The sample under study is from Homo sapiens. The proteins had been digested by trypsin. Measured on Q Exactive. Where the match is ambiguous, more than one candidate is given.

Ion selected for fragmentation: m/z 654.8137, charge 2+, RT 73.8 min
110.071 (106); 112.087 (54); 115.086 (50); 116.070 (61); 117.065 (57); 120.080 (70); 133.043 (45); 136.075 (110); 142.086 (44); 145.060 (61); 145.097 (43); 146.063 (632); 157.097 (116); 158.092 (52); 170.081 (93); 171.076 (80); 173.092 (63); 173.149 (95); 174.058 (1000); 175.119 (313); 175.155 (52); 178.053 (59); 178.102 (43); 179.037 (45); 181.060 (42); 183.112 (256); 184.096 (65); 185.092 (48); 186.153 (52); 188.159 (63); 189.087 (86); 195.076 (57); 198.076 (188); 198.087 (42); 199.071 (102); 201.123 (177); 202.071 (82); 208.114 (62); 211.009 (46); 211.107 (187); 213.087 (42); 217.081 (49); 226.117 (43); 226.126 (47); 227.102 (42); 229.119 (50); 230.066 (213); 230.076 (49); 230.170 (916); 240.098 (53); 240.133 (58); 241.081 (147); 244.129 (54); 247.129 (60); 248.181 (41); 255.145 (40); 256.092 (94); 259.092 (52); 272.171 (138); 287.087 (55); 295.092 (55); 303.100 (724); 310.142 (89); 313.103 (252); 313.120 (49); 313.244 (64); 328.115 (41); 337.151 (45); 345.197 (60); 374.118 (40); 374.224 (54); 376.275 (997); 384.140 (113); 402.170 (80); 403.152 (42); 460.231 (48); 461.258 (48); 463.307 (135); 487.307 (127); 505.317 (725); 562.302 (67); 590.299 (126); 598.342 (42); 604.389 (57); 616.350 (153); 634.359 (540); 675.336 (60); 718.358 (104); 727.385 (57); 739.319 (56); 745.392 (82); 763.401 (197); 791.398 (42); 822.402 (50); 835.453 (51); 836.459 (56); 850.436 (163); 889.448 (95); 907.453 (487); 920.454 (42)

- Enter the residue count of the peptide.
  Its length is 9 residues.

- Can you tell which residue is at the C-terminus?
  K (lysine).

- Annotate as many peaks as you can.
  {"y1 +K(+229.16)": 376.275, "y2 +E": 505.317, "y3 +E": 634.359, "y4 +E": 763.401, "y5 +S": 850.436, "y6 +G": 907.453, "b1 +(+42.01)-M": 174.058, "b2 +E": 303.100, "b3 +V": 402.170, "y2-18": 487.307, "y3-18": 616.350, "y4-18": 745.392, "y6-18": 889.448, "a1": 146.063, "int. GS-28": 117.065, "int. GS": 145.060, "int. VG": 157.097, "int. SE-28": 189.087, "int. SE-18": 199.071, "int. EV-28": 201.123, "int. EV-18": 211.107, "int. SE": 217.081, "int. VGS-18": 226.117, "int. EV": 229.119, "int. EE-18": 241.081, "int. VGS": 244.129, "int. EE": 259.092, "tag ion": 230.170}

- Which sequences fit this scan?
  (+42.01)-MEVGSEEEK(+229.16)
Estimated confidence: firm, 99%

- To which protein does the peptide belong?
  Centrosomal protein of 112 kDa (CEP112, Q8N8E3), residues 1 to 9.

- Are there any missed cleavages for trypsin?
  Count: 0.

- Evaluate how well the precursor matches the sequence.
  The deviation from the calculated m/z of 654.8132 is +0.8 ppm.

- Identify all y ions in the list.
  y1, y2, y3, y4, y5 and y6.